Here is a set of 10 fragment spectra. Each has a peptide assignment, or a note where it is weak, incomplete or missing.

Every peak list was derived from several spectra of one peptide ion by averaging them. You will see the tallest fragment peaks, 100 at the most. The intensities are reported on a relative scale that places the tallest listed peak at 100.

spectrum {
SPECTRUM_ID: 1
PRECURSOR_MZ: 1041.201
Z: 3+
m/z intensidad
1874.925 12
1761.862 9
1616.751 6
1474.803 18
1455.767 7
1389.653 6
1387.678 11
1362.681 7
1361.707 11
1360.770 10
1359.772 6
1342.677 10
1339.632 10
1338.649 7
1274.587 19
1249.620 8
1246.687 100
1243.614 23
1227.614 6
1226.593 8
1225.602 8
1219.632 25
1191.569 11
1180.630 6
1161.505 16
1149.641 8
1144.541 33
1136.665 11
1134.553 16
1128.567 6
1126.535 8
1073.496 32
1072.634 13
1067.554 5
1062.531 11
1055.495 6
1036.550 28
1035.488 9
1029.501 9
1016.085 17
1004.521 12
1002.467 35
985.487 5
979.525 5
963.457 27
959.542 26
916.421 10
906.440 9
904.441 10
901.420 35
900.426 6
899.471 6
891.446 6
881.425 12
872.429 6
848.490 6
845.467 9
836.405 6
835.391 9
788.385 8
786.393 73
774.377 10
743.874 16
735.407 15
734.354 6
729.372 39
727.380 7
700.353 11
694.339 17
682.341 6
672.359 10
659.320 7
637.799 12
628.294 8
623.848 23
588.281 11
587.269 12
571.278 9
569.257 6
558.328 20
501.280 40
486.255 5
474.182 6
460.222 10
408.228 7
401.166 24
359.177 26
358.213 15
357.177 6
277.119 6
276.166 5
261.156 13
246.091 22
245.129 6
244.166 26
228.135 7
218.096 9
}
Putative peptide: IKN[Deamidated]SVETMMVN[Deamidated]LEGVDIPLGMISQYLPK, near certain, 99%
Theoretical neutral mass: 3120.5797 Da
Protein: D-tagatose-1,6-bisphosphate aldolase subunit GatZ (gatZ, P0C8J8)
Fragment assignments: 244.166 is y2, 735.407 is y6, 848.490 is y7, 979.525 is y8, 1036.550 is y9, 1149.641 is y10, 1246.687 is y11, 623.848 is y11++, 1359.772 is y12, 1474.803 is y13, 672.359 is b6, 904.441 is b8, 1035.488 is b9, 1134.553 is b10, 1362.681 is b12, 1128.567 is b21-H2O++, 401.166 is int(EGVD), 460.222 is int(MISQ)

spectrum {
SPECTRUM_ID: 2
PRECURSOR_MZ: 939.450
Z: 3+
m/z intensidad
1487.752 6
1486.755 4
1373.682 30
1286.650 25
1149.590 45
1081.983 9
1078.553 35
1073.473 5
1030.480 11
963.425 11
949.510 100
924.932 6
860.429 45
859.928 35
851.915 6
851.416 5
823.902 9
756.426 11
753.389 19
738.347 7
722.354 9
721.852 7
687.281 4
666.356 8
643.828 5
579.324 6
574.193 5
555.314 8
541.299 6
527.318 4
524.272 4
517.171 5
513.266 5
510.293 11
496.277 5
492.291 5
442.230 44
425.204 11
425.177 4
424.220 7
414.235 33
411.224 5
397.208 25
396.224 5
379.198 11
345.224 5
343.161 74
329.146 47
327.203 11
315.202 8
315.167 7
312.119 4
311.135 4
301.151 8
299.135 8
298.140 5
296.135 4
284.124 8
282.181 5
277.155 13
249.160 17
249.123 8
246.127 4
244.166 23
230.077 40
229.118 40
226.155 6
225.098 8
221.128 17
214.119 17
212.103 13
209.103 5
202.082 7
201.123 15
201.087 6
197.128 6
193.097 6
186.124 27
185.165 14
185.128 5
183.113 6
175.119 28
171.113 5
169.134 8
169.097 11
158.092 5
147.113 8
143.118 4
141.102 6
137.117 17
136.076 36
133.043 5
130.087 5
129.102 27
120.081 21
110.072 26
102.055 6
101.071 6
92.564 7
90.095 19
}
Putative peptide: IDNVLVCPNSN[Deamidated]C[Carbamidomethyl]ISHAEPVSSSFAVR, very likely, 85%; IDNVLVCPN[Deamidated]SNC[Carbamidomethyl]ISHAEPVSSSFAVR, long shot, 10%
Localization is not certain.
Theoretical neutral mass: 2815.3269 Da
Protein: Aspartate carbamoyltransferase regulatory chain (pyrI, P0A7F3)
Fragment assignments for the first candidate: 175.119 is y1, 345.224 is y3, 492.291 is y4, 579.324 is y5, 666.356 is y6, 753.389 is y7, 949.510 is y9, 1078.553 is y10, 1149.590 is y11, 1286.650 is y12, 643.828 is y12++, 1373.682 is y13, 1486.755 is y14, 823.902 is y15++, 924.932 is y17++, 1030.480 is y19++, 1081.983 is y20++, 229.118 is b2, 343.161 is b3, 442.230 is b4, 555.314 is b5, 158.092 is y1-NH3, 1073.473 is y20-NH3++, 424.220 is b4-H2O, 425.204 is b4-NH3, 201.123 is a2, 315.167 is a3, 414.235 is a4, 527.318 is a5, 143.118 is int(AV-CO), 169.134 is int(PV-CO), 171.113 is int(AV), 186.124 is int(NV-CO), 197.128 is int(PV), 201.087 is int(AE), 202.082 is int(NS), 209.103 is int(HA), 212.103 is int(PN), 214.119 is int(NV), 225.098 is int(SH), 230.077 is int(DN), 296.135 is int(SHA), 298.140 is int(AEP), 299.135 is int(PNS), 327.203 is int(NVL), 329.146 is int(DNV), 397.208 is int(AEPV), 425.177 is int(SHAE), 574.193 is int(PNSN[Deamidated]C[Carbamidomethyl]), 687.281 is int(PNSN[Deamidated]C[Carbamidomethyl]I), 102.055 is imm(E), 110.072 is imm(H), 120.081 is imm(F), 133.043 is imm(C(cam)), 1487.752 is y14 iso1

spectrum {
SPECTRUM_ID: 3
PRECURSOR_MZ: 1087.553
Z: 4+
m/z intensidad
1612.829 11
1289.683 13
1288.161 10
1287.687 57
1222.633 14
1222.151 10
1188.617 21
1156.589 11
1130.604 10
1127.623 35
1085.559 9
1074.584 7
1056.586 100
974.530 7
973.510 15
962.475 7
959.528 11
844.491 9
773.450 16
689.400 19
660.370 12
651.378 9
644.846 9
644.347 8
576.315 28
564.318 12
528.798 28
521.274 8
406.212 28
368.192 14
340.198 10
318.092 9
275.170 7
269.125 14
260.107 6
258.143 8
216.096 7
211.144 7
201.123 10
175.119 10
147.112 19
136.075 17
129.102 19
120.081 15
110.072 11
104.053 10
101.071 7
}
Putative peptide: KFGVEVIAETNVPLDPN[Deamidated]VHQ[Deamidated]AIAMVESDDVAPGNVLGIMQK, likely, 80%; KFGVEVIAETN[Deamidated]VPLDPN[Deamidated]VHQAIAMVESDDVAPGNVLGIMQK, long shot, 10%
Localization is not certain.
Protein: Protein GrpE (grpE, P09372)
Fragment assignments for the first candidate: 147.112 is y1, 275.170 is y2, 406.212 is y3, 576.315 is y5, 689.400 is y6, 959.528 is y9, 1056.586 is y10, 528.798 is y10++, 1127.623 is y11, 564.318 is y11++, 660.370 is b6, 773.450 is b7, 844.491 is b8, 1074.584 is b10, 1188.617 is b11, 1287.687 is b12, 644.347 is b12++, 1612.829 is b15, 129.102 is y1-H2O, 258.143 is y2-NH3, 211.144 is int(PL), 216.096 is int(TN), 260.107 is int(MQ), 269.125 is int(PGN), 318.092 is int(SDD), 368.192 is int(PGNV), 101.071 is imm(Q), 104.053 is imm(M), 110.072 is imm(H), 120.081 is imm(F), 644.846 is b12++ iso1

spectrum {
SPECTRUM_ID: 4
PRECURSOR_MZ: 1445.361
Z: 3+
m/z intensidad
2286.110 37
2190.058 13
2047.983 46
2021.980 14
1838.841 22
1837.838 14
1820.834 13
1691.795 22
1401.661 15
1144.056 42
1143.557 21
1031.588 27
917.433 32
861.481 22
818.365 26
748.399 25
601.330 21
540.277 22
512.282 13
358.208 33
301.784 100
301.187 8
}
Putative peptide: ITTSHYDVGGAAIDN[Deamidated]HGQPLPPATVEGC[Carbamidomethyl]EQADAVLFGSVGGPK, very likely, 90%
Theoretical neutral mass: 4333.0597 Da
Protein: 3-isopropylmalate dehydrogenase (leuB, P30125)
Fragment assignments: 301.187 is y3, 358.208 is y4, 601.330 is y7, 748.399 is y8, 861.481 is y9, 1031.588 is y11, 1691.795 is y17, 1820.834 is y18, 2286.110 is y23, 1143.557 is y23++, 540.277 is b5, 818.365 is b7, 917.433 is b8, 1401.661 is b14, 1838.841 is b18, 512.282 is a5, 1144.056 is y23++ iso1

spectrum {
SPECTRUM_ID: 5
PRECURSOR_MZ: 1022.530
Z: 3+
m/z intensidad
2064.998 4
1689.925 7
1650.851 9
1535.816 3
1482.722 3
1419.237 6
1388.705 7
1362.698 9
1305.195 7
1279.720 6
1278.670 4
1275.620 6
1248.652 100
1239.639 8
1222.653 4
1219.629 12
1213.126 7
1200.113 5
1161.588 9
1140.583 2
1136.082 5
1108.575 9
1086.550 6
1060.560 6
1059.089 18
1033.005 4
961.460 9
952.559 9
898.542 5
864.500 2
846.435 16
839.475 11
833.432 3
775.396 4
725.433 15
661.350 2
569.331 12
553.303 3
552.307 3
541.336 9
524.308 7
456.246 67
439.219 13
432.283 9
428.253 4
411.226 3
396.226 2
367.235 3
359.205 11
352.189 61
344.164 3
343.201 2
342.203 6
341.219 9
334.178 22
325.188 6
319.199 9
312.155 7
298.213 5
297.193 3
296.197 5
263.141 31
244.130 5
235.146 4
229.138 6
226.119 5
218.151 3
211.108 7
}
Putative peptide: IN[Deamidated]LDIPGAVAQALREDLGGTVDANNDITAK, near certain, 99%
Theoretical neutral mass: 3064.5677 Da
Protein: Nicotinate-nucleotide pyrophosphorylase [carboxylating] (nadC, P30011)
Fragment assignments: 218.151 is y2, 319.199 is y3, 432.283 is y4, 661.350 is y6, 775.396 is y7, 846.435 is y8, 961.460 is y9, 1161.588 is y11, 1275.620 is y13, 1388.705 is y14, 1086.550 is y21++, 1136.082 is y22++, 1200.113 is y24++, 1248.652 is y25++, 1305.195 is y26++, 1362.698 is y27++, 1419.237 is y28++, 342.203 is b3, 1239.639 is y25-H2O++, 211.108 is b2-H2O, 439.219 is b4-H2O, 552.307 is b5-H2O, 226.119 is int(PGA), 325.188 is int(PGAV), 396.226 is int(PGAVA), 343.201 is b3 iso1

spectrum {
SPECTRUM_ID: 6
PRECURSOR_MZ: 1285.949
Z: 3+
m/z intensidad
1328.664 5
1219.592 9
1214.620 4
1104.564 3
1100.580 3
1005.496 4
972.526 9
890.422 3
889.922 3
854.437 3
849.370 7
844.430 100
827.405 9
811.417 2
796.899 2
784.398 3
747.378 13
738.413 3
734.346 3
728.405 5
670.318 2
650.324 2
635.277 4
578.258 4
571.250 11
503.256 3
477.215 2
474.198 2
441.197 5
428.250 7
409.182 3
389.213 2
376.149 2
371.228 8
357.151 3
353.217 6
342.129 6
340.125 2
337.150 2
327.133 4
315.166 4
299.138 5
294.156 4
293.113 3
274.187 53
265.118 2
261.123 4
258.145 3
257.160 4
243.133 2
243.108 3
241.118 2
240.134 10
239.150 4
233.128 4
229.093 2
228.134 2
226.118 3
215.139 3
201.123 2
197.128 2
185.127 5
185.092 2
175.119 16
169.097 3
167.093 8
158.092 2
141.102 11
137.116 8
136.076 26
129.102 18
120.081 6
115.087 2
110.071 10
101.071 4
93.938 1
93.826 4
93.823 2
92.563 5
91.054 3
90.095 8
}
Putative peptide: KEIPDEVHVDPYLC[Carbamidomethyl]TYYYEINNQKPPFNDVR, very likely, 90%
Theoretical neutral mass: 3854.8250 Da
Protein: Periplasmic oligopeptide-binding protein OppA (oppA, P23843)
Fragment assignments: 175.119 is y1, 274.187 is y2, 389.213 is y3, 503.256 is y4, 650.324 is y5, 747.378 is y6, 844.430 is y7, 972.526 is y8, 1100.580 is y9, 1214.620 is y10, 1328.664 is y11, 258.145 is b2, 371.228 is b3, 811.417 is b7, 158.092 is y1-NH3, 257.160 is y2-NH3, 827.405 is y7-NH3, 240.134 is b2-H2O, 241.118 is b2-NH3, 353.217 is b3-H2O, 889.922 is b15-H2O++, 890.422 is b15-NH3++, 215.139 is int(EI-CO), 228.134 is int(IN), 229.093 is int(NN), 233.128 is int(PY-CO), 243.108 is int(NQ), 243.133 is int(EI), 261.123 is int(PY), 265.118 is int(TY), 293.113 is int(YE), 299.138 is int(YY-CO), 327.133 is int(YY), 342.129 is int(PDE), 357.151 is int(NNQ), 376.149 is int(DPY), 441.197 is int(PDEV), 474.198 is int(PFND), 571.250 is int(PPFND), 578.258 is int(PDEVH), 635.277 is int(PYLC[Carbamidomethyl]T), 670.318 is int(PPFNDV), 101.071 is imm(Q), 110.071 is imm(H), 120.081 is imm(F), 136.076 is imm(Y)

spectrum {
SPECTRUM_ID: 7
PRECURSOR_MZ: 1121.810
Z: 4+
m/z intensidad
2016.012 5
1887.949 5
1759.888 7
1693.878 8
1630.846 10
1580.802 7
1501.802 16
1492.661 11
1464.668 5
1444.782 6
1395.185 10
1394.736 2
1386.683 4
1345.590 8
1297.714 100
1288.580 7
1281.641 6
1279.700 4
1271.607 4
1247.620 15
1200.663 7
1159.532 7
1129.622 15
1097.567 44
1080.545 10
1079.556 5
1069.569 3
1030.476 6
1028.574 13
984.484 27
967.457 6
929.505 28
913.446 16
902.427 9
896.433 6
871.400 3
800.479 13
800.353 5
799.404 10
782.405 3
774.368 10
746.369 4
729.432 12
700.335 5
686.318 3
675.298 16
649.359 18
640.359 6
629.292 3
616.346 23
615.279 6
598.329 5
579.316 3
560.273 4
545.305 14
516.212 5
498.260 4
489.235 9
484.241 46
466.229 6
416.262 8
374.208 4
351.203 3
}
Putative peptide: IAPASMEVNALPSIADIP[Oxidation]LYDADVQQEDGFPATVEALAEQIR, near certain, 99%
Theoretical neutral mass: 4483.2105 Da
Fragment assignments: 416.262 is y3, 545.305 is y4, 616.346 is y5, 729.432 is y6, 929.505 is y8, 1028.574 is y9, 1129.622 is y10, 1200.663 is y11, 1297.714 is y12, 649.359 is y12++, 1444.782 is y13, 1501.802 is y14, 700.335 is b7, 799.404 is b8, 913.446 is b9, 984.484 is b10, 1097.567 is b11, 1394.736 is b14, 1580.802 is b16, 1693.878 is b17, 598.329 is y5-H2O, 1279.700 is y12-H2O, 640.359 is y12-H2O++, 967.457 is b10-NH3, 1079.556 is b11-H2O, 1080.545 is b11-NH3, 1069.569 is a11, 484.241 is int(PSIAD), 498.260 is int(PATVE), 516.212 is int(PASME), 615.279 is int(PASMEV)

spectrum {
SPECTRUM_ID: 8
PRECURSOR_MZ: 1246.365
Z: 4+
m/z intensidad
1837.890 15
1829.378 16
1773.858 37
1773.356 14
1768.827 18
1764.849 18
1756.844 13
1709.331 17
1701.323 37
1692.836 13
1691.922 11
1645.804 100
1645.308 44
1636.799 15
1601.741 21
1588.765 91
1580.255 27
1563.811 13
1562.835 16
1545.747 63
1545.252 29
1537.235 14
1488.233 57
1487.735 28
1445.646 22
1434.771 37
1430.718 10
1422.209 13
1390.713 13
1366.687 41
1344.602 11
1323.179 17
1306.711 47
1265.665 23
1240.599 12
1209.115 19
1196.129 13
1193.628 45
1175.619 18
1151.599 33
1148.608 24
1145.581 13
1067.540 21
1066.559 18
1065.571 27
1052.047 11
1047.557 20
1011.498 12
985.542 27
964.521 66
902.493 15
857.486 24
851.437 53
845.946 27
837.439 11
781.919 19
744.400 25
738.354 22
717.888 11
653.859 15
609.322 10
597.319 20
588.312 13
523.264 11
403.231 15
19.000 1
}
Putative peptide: ISNAHSQLLTQLQQQLSDN[Deamidated]QSDIDSLR[Deamidated]GQIQEN[Deamidated]QYQLNQVVER, toss-up, 45%; ISNAHSQLLTQLQQQLSDN[Deamidated]Q[Deamidated]SDIDSLRGQIQEN[Deamidated]QYQLNQVVER, long shot, 20%; ISNAHSQLLTQLQQQLSDN[Deamidated]QSDIDSLRGQIQ[Deamidated]EN[Deamidated]QYQLNQVVER, long shot, 10%; ISNAHSQLLTQLQQQLSDN[Deamidated]QSDIDSLRGQ[Deamidated]IQEN[Deamidated]QYQLNQVVER, long shot, 10%
Localization is not certain.
Fragment assignments for the first candidate: 403.231 is y3, 744.400 is y6, 857.486 is y7, 985.542 is y8, 1148.608 is y9, 523.264 is b5, 738.354 is b7, 851.437 is b8, 964.521 is b9, 1065.571 is b10, 1193.628 is b11, 597.319 is b11++, 1306.711 is b12, 653.859 is b12++, 1434.771 is b13, 717.888 is b13++, 1562.835 is b14, 781.919 is b14++, 845.946 is b15++, 902.493 is b16++, 1047.557 is b10-H2O, 1175.619 is b11-H2O, 588.312 is b11-H2O++, 837.439 is b15-NH3++, 1066.559 is b10 iso1

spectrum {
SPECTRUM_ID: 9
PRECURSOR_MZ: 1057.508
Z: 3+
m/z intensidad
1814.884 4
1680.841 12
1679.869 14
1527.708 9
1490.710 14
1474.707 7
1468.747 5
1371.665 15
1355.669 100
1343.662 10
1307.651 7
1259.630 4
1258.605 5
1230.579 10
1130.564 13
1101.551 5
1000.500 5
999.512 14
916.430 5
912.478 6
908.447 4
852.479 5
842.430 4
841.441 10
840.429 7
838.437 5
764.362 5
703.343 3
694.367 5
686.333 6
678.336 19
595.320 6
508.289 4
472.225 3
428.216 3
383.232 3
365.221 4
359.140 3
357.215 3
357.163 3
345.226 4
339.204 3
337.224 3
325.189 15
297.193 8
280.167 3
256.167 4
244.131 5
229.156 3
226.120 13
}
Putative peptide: IAATMDNAQKGEIM[Oxidation]PN[Deamidated]IPQMSAFWYAVR, near certain, 99%
Theoretical neutral mass: 3169.5035 Da
Fragment assignments: 345.226 is y3, 508.289 is y4, 694.367 is y5, 841.441 is y6, 912.478 is y7, 999.512 is y8, 1130.564 is y9, 1258.605 is y10, 1355.669 is y11, 678.336 is y11++, 1468.747 is y12, 1680.841 is y14, 256.167 is b3, 357.215 is b4, 916.430 is b9, 1101.551 is b11, 1230.579 is b12, 1343.662 is b13, 1490.710 is b14, 908.447 is b17++, 339.204 is b4-H2O, 226.120 is int(PQ), 244.131 is int(AAT), 357.163 is int(PQM), 1000.500 is y8 iso1

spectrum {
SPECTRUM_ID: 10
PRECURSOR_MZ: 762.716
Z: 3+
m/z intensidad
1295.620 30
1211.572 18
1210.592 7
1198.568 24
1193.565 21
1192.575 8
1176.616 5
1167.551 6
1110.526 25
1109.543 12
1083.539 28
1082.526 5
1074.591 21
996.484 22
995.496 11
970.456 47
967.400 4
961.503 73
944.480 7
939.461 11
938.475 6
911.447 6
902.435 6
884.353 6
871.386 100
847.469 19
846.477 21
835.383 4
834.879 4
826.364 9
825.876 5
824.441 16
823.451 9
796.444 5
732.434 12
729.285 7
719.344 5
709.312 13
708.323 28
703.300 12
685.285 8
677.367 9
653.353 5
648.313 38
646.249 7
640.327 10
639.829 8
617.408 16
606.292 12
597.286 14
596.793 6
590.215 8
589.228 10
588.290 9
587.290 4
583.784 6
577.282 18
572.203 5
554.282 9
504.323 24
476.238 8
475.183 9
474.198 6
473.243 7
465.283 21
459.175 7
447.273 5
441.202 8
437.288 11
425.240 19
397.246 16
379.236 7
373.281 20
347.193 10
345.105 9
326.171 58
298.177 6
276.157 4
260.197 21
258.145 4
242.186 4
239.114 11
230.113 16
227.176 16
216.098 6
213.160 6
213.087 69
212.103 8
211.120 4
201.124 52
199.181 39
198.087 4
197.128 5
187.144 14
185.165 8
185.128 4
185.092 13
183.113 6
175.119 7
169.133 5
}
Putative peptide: IITHPN[Deamidated]FN[Deamidated]GNTLDN[Deamidated]DIMLIK, likely, 70%; IITHPN[Deamidated]FN[Deamidated]GN[Deamidated]TLDNDIMLIK, long shot, 10%; IITHPN[Deamidated]FNGN[Deamidated]TLDN[Deamidated]DIMLIK, long shot, 10%; IITHPNFN[Deamidated]GN[Deamidated]TLDN[Deamidated]DIMLIK, long shot, 5%
Localization is not certain.
Fragment assignments for the first candidate: 260.197 is y2, 373.281 is y3, 187.144 is y3++, 504.323 is y4, 617.408 is y5, 732.434 is y6, 847.469 is y7, 1176.616 is y10, 911.447 is y16++, 227.176 is b2, 465.283 is b4, 677.367 is b6, 824.441 is b7, 939.461 is b8, 996.484 is b9, 1110.526 is b10, 1211.572 is b11, 606.292 is b11++, 835.383 is b15++, 242.186 is y2-H2O, 944.480 is y8-H2O, 473.243 is y8-NH3++, 902.435 is y16-H2O++, 447.273 is b4-H2O, 1193.565 is b11-H2O, 597.286 is b11-H2O++, 826.364 is b15-H2O++, 199.181 is a2, 437.288 is a4, 796.444 is a7, 1082.526 is a10, 459.175 is int(LDN[Deamidated]D), 475.183 is int(PN[Deamidated]FN[Deamidated]), 646.249 is int(PN[Deamidated]FN[Deamidated]GN)

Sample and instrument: Sample species: Escherichia coli. Precursors were fragmented using HCD.